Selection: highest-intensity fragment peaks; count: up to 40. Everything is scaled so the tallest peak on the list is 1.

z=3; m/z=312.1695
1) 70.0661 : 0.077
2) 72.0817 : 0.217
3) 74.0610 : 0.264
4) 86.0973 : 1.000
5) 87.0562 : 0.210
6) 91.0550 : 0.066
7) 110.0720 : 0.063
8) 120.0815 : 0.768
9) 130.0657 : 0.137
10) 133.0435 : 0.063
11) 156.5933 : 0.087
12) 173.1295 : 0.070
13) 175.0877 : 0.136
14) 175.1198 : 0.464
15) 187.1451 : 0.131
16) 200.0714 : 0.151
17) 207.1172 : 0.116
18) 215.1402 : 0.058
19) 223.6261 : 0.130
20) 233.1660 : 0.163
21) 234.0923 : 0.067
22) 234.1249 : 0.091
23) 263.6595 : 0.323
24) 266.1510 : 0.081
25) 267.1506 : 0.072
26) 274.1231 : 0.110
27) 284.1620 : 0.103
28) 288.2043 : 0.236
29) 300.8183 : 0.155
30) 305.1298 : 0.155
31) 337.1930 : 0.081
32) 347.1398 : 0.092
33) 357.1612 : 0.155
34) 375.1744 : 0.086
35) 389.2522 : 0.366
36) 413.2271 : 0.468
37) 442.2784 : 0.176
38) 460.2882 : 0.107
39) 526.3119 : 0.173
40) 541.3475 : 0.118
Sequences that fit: {"NFFLTHR": 0.98}
Modifications: none
Molecular formula: C44H63N13O10
Theoretical neutral mass: 933.4821 Da
Precursor mass error: +4.9 ppm
Bond coverage: 5 of 6
Protein's organism: Equus caballus
Fragment annotation: 74.06: T immonium; 86.10: L/I immonium; 87.06: a1+; 110.07: H immonium; 120.08: F immonium; 156.59: y2++; 175.12: y1+; 187.15: int LT-CO; 207.12: y3++; 215.14: int LT; 234.12: a2+; 263.66: y4++; 337.19: y5++; 413.23: y3+; 526.31: y4+

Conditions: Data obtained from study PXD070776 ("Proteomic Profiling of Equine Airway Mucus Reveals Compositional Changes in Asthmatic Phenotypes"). In terms of species, the sample is from Equus caballus. Experimental condition: material: airway mucus from bronchoalveolar lavage fluid; extract: Alcian Blue precipitated mucus pellet, FASP tryptic digest. Cleavage enzyme: trypsin. Spectra were recorded on Q Exactive HF using HCD fragmentation.